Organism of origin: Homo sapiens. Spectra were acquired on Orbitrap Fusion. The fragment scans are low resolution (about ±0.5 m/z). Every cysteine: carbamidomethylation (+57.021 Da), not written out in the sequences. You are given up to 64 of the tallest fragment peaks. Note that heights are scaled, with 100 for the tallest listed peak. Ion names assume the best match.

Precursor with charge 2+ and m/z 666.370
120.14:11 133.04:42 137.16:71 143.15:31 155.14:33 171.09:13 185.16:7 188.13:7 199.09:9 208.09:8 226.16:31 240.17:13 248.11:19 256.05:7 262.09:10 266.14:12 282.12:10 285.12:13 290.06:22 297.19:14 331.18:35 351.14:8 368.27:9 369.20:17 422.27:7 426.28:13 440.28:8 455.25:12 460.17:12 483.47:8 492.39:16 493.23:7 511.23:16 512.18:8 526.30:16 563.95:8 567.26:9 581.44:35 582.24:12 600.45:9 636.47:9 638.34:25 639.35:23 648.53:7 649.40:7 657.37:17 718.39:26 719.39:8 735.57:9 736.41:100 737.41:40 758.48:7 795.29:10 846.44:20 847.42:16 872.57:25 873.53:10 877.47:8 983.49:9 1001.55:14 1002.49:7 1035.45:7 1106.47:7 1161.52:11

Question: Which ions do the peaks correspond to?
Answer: 155.14 is y(1) +K[Label:13C(6)15N(2)]; 226.16 is y(2) +A; 297.19 is y(3) +A; 368.27 is y(4) +A; 455.25 is y(5) +S; 526.30 is y(6) +A; 639.35 is y(7) +L; 736.41 is y(8) +P; 369.20 is y(8)^2+; 872.57 is y(9) +K[Label:13C(6)15N(2)]; 1001.55 is y(10) +E; 1161.52 is y(11) +C; 581.44 is y(11)^2+; 638.34 is y(12)^2+ +L; 171.09 is b(2) +GL; 331.18 is b(3) +C; 460.17 is b(4) +E; 877.47 is b(8); 1035.45 is b(10) +SA; 1106.47 is b(11) +A; 137.16 is y(1)-18; 208.09 is y(2)-18; 351.14 is y(4)-17; 718.39 is y(8)-18; 492.39 is y(10)-18^2+; 143.15 is a(2); 657.37 is p-18^2+; 737.41 is y(8) M+1; 873.53 is y(9) M+1; 1002.49 is y(10) M+1

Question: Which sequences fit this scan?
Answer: GLCEK[Label:13C(6)15N(2)]PLASAAAK[Label:13C(6)15N(2)]
Confidence in the match: very high, 99%

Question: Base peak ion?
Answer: m/z 736.41 corresponds to y(8), i.e. the last 8 residues (PLASAAAK), charge 1+.

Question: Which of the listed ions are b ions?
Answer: b2, b3, b4, b8, b10 and b11.